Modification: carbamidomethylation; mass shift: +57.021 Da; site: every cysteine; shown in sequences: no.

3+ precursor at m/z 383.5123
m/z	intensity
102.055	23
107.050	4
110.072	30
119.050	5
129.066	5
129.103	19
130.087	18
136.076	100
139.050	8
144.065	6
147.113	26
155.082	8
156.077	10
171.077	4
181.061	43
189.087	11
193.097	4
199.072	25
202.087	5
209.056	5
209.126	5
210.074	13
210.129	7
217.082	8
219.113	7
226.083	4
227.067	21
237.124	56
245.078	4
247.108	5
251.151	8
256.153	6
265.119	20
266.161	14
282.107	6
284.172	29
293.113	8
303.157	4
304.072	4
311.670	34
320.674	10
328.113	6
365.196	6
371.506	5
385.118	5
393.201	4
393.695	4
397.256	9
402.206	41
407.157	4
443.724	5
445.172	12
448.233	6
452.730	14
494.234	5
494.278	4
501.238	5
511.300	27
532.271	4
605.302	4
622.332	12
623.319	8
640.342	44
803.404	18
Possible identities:
1. EDTYENLHK (almost certain)
Modifications: none
Elemental formula: C49H73N13O19
Theoretical neutral mass: 1147.5146 Da
Precursor error: +0.4 ppm
Intensity explained: 74%
Protein's organism: Homo sapiens
Residues whose order the peaks leave open: E1-D2
Matched peaks:
102.055	23	a1+
107.050	4	?
110.072	30	immonium H
119.050	5	?
129.066	5	?
129.103	19	y1-H2O+
130.087	18	y1-NH3+
136.076	100	immonium Y
139.050	8	?
144.065	6	?
147.113	26	y1+
155.082	8	?
156.077	10	?
171.077	4	?
181.061	43	?
189.087	11	?
193.097	4	?
199.072	25	?
202.087	5	?
209.056	5	?
209.126	5	?
210.074	13	?
210.129	7	?
217.082	8	a2+
219.113	7	?
226.083	4	?
227.067	21	b2-H2O+
237.124	56	internal TY-CO
245.078	4	b2+
247.108	5	internal TY-H2O
251.151	8	internal LH
256.153	6	y4++
265.119	20	internal TY
266.161	14	y2-H2O+
282.107	6	?
284.172	29	y2+
293.113	8	internal YE
303.157	4	?
304.072	4	?
311.670	34	y5-H2O++
320.674	10	y5++
328.113	6	b3-H2O+
365.196	6	internal NLH
371.506	5	?
385.118	5	?
393.201	4	y6-H2O++
393.695	4	y6-NH3++
397.256	9	y3+
402.206	41	y6++
407.157	4	internal YEN
443.724	5	y7-H2O++
445.172	12	?
448.233	6	?
452.730	14	y7++
494.234	5	internal ENLH
494.278	4	y4-NH3+
501.238	5	y8-H2O++
511.300	27	y4+
532.271	4	?
605.302	4	?
622.332	12	y5-H2O+
623.319	8	y5-NH3+
640.342	44	y5+
803.404	18	y6+

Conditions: Sample species: Homo sapiens. Digest: trypsin. The spectra were recorded with HCD fragmentation.